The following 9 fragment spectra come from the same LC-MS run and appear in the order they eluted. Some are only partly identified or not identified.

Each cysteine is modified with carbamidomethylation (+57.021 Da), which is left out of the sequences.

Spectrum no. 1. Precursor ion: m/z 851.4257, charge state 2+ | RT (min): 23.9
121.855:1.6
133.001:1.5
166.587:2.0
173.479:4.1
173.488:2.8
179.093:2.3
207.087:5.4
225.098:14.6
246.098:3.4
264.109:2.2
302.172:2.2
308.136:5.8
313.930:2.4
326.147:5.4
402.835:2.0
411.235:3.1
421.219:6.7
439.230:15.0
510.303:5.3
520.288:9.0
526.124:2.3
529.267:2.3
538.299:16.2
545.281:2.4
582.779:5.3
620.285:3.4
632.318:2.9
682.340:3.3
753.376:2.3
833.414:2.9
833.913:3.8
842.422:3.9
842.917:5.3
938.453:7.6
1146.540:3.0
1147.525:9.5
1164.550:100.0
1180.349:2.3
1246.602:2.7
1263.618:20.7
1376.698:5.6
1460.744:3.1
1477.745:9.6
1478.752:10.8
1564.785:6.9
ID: HSTIVPENAAHQGANR - confident
Calculated monoisotopic mass: 1700.8343 Da
Cleavages seen: 9 of 15
Protein's organism: Homo sapiens
Measured neutral mass: 1700.837 Da
Order not shown by the fragments: P6-E7, N8-A9, Q12-R16
What each peak is:
* 545.28 = y5
* 682.34 = y6
* 753.38 = y7
* 938.45 = y9
* 1164.55 = y11
* 582.78 = y11²⁺
* 1263.62 = y12
* 632.32 = y12²⁺
* 1376.70 = y13
* 1477.75 = y14
* 1564.79 = y15
* 225.10 = b2
* 326.15 = b3
* 439.23 = b4
* 538.30 = b5
* 1146.54 = y11-H2O
* 1147.53 = y11-NH3
* 1246.60 = y12-NH3
* 207.09 = b2-H2O
* 308.14 = b3-H2O
* 421.22 = b4-H2O
* 520.29 = b5-H2O
* 411.24 = a4
* 510.30 = a5
* 842.42 = parent-H2O²⁺
* 842.92 = parent-NH3²⁺
* 302.17 = int STI
* 1478.75 = y14 13C

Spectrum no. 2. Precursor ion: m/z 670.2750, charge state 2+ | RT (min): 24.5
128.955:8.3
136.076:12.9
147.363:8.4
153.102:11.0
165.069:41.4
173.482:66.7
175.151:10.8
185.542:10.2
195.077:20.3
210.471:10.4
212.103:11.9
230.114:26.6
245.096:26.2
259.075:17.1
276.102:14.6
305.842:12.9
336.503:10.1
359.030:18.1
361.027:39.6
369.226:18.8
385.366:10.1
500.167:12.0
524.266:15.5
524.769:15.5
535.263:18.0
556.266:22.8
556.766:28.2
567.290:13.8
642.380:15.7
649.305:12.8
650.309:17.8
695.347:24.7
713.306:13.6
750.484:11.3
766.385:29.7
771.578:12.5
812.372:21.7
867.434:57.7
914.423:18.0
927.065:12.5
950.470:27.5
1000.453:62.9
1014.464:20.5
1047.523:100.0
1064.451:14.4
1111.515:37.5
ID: M[+15.9949]QSTYNYNM[+15.9949]R - possible
Measured neutral mass: 1338.535 Da
What each peak is:
* 713.31 = y5
* 1064.45 = y8
* 276.10 = b2
* 535.26 = y4-CH4SO
* 649.31 = y5-CH4SO
* 812.37 = y6-CH4SO
* 1000.45 = y8-CH4SO
* 212.10 = b2-CH4SO
* 259.08 = b2-NH3
* 136.08 = imm(Y)

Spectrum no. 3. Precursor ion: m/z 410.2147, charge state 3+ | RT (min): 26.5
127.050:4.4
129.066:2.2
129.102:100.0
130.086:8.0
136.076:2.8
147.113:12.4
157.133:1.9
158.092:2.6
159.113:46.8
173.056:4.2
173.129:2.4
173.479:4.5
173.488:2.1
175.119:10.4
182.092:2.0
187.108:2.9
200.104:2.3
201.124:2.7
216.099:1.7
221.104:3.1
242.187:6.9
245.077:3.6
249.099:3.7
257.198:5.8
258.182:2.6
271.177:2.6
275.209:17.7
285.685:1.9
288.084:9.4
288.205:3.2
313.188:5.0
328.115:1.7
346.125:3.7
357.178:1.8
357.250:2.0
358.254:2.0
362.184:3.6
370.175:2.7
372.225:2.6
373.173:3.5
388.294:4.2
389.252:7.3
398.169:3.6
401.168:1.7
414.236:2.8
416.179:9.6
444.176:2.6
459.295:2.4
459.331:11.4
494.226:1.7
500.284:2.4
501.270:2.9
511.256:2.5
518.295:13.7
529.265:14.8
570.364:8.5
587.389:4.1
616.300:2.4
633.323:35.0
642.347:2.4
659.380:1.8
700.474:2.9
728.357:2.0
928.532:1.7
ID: KIGDSSVETHR - likely; else MRKYMETLR with an M+1 precursor - unlikely
The fragments do not clearly separate these candidates.
Measured neutral mass: 1227.622 Da
What each peak is (first sequence):
* 175.12 = y1
* 494.23 = y9²⁺
* 242.19 = b2
* 414.24 = b4
* 501.27 = b5
* 158.09 = y1-NH3

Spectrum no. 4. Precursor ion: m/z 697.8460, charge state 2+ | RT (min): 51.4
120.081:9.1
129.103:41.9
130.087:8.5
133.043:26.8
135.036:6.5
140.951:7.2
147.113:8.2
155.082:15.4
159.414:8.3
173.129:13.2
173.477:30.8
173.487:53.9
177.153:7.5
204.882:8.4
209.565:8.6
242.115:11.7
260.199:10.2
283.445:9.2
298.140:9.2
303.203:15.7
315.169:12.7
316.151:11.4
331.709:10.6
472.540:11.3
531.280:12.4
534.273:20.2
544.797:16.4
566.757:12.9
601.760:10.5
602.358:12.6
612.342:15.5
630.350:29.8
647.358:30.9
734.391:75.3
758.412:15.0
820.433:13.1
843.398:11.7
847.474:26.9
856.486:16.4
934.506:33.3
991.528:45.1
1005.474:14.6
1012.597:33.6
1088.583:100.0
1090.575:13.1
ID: KCDGQFRDQIK - probable
Calculated monoisotopic mass: 1393.6772 Da
Cleavages seen: 4 of 10
Protein's organism: Homo sapiens
Measured neutral mass: 1393.677 Da
Order not shown by the fragments: K1-D3, Q5-Q9
What each peak is:
* 147.11 = y1
* 260.20 = y2
* 934.51 = y7
* 991.53 = y8
* 129.10 = y1-H2O
* 130.09 = y1-NH3
* 120.08 = imm(F)
* 133.04 = imm(C(cam))

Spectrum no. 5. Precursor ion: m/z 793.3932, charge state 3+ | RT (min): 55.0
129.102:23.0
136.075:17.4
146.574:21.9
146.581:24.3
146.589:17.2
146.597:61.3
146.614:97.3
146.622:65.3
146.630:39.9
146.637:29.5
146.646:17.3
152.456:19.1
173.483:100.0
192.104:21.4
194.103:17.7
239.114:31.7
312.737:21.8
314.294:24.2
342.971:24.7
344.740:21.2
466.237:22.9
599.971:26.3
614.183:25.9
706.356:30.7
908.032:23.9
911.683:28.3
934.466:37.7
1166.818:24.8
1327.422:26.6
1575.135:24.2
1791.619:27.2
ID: THSDLKVGEYSNLEVNASWTK - possible
Measured neutral mass: 2377.158 Da
What each peak is:
* 706.36 = y6
* 934.47 = y8
* 239.11 = b2
* 129.10 = y1-H2O
* 136.08 = imm(Y)

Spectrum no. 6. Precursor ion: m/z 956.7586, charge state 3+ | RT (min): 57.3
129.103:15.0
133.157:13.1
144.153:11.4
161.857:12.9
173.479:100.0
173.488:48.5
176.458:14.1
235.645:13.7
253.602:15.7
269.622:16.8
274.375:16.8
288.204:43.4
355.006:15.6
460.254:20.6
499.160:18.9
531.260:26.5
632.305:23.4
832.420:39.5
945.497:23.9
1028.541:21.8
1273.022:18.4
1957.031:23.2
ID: SWKEPCQVQSCQEEM[+15.9949]ISLGDGDIR - probable
Calculated monoisotopic mass: 2867.2524 Da
Cleavages seen: 6 of 23
Protein's organism: Homo sapiens
Measured neutral mass: 2867.254 Da
Order not shown by the fragments: S1-E4, P5-M15, S17-L18, G19-D20, G21-D22, I23-R24
What each peak is:
* 288.20 = y2
* 460.25 = y4
* 632.31 = y6
* 832.42 = y8
* 945.50 = y9
* 531.26 = b4
* 1028.54 = y10-CH4SO

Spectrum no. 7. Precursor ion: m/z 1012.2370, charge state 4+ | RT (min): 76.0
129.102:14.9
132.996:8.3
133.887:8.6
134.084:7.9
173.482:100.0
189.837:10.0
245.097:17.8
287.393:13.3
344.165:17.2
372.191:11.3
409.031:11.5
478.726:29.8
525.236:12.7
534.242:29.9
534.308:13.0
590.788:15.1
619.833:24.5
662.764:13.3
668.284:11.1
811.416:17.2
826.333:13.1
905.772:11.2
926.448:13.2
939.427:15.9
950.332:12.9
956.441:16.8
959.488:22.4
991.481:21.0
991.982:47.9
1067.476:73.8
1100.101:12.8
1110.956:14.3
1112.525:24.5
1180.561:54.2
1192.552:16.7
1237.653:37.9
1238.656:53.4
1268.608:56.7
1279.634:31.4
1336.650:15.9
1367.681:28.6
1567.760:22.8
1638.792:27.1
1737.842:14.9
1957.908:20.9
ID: IQAEHSESGQLVGVDLNTGEPM[+15.9949]VAAEVGVWDNYCVKK - probable
Calculated monoisotopic mass: 4044.9197 Da
Cleavages seen: 15 of 36
Protein's organism: Homo sapiens
Measured neutral mass: 4044.919 Da
Order not shown by the fragments: I1-G9, V14-E20, P21-M22, A25-E26, G28-V29, N32-Y33, C34-K37
What each peak is:
* 534.31 = y4
* 811.42 = y6
* 926.45 = y7
* 1112.53 = y8
* 1268.61 = y10
* 1367.68 = y11
* 1567.76 = y13
* 1638.79 = y14
* 1737.84 = y15
* 991.48 = y17²⁺
* 939.43 = b9
* 1067.48 = b10
* 534.24 = b10²⁺
* 1180.56 = b11
* 590.79 = b11²⁺
* 1279.63 = b12
* 1336.65 = b13
* 129.10 = y1-H2O
* 959.49 = y17-CH4SO²⁺
* 1957.91 = y36-H2O²⁺
* 525.24 = b10-H2O²⁺
* 245.10 = int PM[+15.9949]
* 344.17 = int PM[+15.9949]V
* 991.98 = y17²⁺ 13C

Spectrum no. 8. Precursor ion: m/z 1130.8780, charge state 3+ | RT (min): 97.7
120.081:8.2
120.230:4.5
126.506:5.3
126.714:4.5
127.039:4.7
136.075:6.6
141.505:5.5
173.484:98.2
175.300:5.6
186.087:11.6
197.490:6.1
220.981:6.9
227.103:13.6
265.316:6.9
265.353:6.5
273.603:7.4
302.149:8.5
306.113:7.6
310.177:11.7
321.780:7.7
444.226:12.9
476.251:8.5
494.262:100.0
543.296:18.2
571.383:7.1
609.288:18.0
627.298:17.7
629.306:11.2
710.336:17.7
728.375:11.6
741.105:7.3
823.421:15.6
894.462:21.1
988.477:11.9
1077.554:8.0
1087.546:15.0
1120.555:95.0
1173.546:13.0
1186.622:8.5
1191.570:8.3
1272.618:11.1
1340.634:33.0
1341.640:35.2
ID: GQPFGAAVSTAGEVVFQTGM[+15.9949]VGYPEALTDPSYK - probable
Calculated monoisotopic mass: 3389.6126 Da
Cleavages seen: 13 of 32
Protein's organism: Homo sapiens
Measured neutral mass: 3389.612 Da
Order not shown by the fragments: G1-Q2, P3-A7, S9-E13, V15-V21, G22-Y23, P24-E25, P30-S31, Y32-K33
What each peak is:
* 310.18 = y2
* 494.26 = y4
* 609.29 = y5
* 710.34 = y6
* 823.42 = y7
* 894.46 = y8
* 1120.56 = y10
* 1340.63 = y12
* 186.09 = b2
* 629.31 = b7
* 728.38 = b8
* 1173.55 = b13
* 1272.62 = b14
* 476.25 = y4-H2O
* 227.10 = int PE
* 302.15 = int PFG
* 306.11 = int TGM[+15.9949]
* 444.23 = int PFGAA
* 543.30 = int PFGAAV
* 627.30 = int PEALTD
* 120.08 = imm(F)
* 136.08 = imm(Y)
* 1341.64 = y12 13C

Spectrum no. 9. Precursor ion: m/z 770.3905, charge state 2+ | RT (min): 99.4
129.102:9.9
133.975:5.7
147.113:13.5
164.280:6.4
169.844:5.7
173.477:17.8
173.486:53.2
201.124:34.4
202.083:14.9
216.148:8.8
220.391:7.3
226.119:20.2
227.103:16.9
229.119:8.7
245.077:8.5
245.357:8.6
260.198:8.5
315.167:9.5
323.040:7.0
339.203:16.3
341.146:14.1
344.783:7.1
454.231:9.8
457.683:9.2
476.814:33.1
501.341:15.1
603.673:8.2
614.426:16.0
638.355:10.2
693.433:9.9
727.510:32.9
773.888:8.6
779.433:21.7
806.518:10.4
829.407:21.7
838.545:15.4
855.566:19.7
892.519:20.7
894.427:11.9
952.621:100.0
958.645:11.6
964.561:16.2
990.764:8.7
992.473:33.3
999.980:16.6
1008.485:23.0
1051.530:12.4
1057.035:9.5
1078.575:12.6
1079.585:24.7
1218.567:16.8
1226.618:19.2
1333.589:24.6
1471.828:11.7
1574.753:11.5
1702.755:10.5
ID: SNLM[+15.9949]DAISFVLGEK - probable
Calculated monoisotopic mass: 1538.7650 Da
Cleavages seen: 6 of 13
Protein's organism: Homo sapiens
Measured neutral mass: 1538.766 Da
Order not shown by the fragments: S1-N2, D5-A6, S8-E13
What each peak is:
* 147.11 = y1
* 779.43 = y7
* 892.52 = y8
* 1078.58 = y10
* 202.08 = b2
* 315.17 = b3
* 129.10 = y1-H2O
Probably mixed in: DLDELSRYPEDKITPENLPQILLQLK, charge 4, m/z 770.92; its peaks: b2 229.12, y2 260.20, y4 501.34, y5 614.43, y6 727.51, b7 829.41, y7 855.57, y8 952.62, b8 992.47, b10 1218.57, b11 1333.59

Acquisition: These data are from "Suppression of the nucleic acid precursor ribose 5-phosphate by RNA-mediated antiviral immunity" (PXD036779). The sample material stems from Homo sapiens. The study asks how the antiviral kinase PKR changes host glucose metabolism, and proposes that it phosphorylates and inhibits ribose 5-phosphate isomerase A (RPIA). In this proteomics part, split-Venus-tagged RPIA was co-expressed in PKR-suppressed HEK293 cells with either wild-type PKR or kinase-dead PKR (K296R). Complexes were captured by GFP-Trap to map phosphorylated residues. Experimental condition: strain: HEK293 (PKR suppressed); material: cells; time: 48 h after transfection; extract: GFP-Trap pull-down, tryptic digest. The proteins were cleaved with trypsin. Mass spectrometer: Orbitrap Fusion.